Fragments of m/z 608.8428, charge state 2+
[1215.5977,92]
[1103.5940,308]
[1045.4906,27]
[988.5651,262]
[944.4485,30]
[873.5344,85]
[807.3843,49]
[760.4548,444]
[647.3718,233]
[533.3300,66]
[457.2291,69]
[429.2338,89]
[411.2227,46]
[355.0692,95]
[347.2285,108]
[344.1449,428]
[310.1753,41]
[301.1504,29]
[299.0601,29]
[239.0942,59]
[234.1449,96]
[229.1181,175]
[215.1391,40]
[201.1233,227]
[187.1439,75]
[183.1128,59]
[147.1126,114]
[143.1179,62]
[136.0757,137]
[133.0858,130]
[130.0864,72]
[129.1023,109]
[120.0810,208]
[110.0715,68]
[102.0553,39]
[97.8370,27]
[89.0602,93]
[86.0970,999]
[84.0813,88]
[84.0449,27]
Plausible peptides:
* IDDILNSVLSK: secure
Elemental formula: C53H93N13O19
Theoretical neutral mass: 1215.6711 Da
Precursor mass error: -0.0 ppm
Share of listed intensity explained: 74%
Bond coverage: 9 of 10
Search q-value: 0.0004
Taxon: Flavobacterium johnsoniae
Labelled peaks: 84.0813 imm(K-NH3); 86.0970 imm(L/I); 129.1023 y1-H2O; 130.0864 y1-NH3; 147.1126 y1; 201.1233 a2; 229.1181 b2; 234.1449 y2; 301.1504 internal NSV; 344.1449 b3; 347.2285 y3; 429.2338 a4; 457.2291 b4; 533.3300 y5; 647.3718 y6; 760.4548 y7; 873.5344 y8; 988.5651 y9; 1103.5940 y10

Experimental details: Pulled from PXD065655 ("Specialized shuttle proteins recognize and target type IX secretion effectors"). organism=Flavobacterium johnsoniae. Experimental condition: strain: CJ1827 (streptomycin-resistant derivative of ATCC 17061); material: cell lysate; medium: Casitone Yeast Extract (CYE); extract: anti-GFP co-immunoprecipitation after DSSO cross-linking. Protease used: trypsin. Mass spectrometer: Q Exactive Plus. Charge deconvolution was applied to those fragments whose charge was readable.